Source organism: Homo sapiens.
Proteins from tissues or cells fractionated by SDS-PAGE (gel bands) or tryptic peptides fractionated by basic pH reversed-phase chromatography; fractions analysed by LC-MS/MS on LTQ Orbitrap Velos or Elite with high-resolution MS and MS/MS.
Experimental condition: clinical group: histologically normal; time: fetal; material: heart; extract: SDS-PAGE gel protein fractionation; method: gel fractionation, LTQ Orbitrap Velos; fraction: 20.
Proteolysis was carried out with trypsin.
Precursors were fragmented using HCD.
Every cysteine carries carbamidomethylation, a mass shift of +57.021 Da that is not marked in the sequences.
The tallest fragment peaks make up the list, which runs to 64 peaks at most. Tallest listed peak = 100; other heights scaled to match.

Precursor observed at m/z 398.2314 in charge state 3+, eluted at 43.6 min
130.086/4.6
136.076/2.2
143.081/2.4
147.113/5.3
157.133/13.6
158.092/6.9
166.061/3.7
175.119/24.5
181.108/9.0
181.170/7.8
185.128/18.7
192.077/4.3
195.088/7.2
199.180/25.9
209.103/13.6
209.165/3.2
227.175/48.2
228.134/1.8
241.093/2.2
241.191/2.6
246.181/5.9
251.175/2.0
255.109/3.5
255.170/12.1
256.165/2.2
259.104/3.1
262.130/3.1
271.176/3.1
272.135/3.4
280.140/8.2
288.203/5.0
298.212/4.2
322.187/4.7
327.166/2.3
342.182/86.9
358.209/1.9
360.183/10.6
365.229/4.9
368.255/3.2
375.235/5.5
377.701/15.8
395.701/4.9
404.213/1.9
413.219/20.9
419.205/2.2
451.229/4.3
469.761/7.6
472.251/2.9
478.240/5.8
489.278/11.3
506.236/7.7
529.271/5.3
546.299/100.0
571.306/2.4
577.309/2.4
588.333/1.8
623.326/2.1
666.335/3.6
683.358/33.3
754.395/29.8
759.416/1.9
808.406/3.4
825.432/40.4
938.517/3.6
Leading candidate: (+42.01)-VLIAAHGNSLR (99%)
Modified residues: acetylation on the N-terminus; Chemical formula: C52H89N17O15; Calculated mass: 1191.6724 Da; Share of listed intensity explained: 80%; Bonds covered: 9 of 10; Precursor neutral mass: 1191.672 Da; Order taken from the database: V1-L2
Annotated peaks:
546.299  y5
342.182  y6 2+
227.175  a2
825.432  y8
683.358  y6
754.395  y7
175.119  y1
413.219  y8 2+
185.128  internal-IA
377.701  y7 2+
209.103  internal-AH
157.133  internal-IA-CO
255.170  b2
489.278  y4
181.108  internal-AH-CO
280.140  internal-AAH
469.761  y9 2+
195.088  internal-HG
158.092  y1-NH3
375.235  y3
529.271  y5-NH3
288.203  y2
298.212  internal-LIA
666.335  y6-NH3
938.517  y9
808.406  y8-NH3
368.255  b3
271.176  y2-NH3
259.104  internal-GNS
472.251  y4-NH3
143.081  internal-AA
256.165  internal-IAA
241.093  internal-GNS-H2O
358.209  y3-NH3
404.213  y8-H2O 2+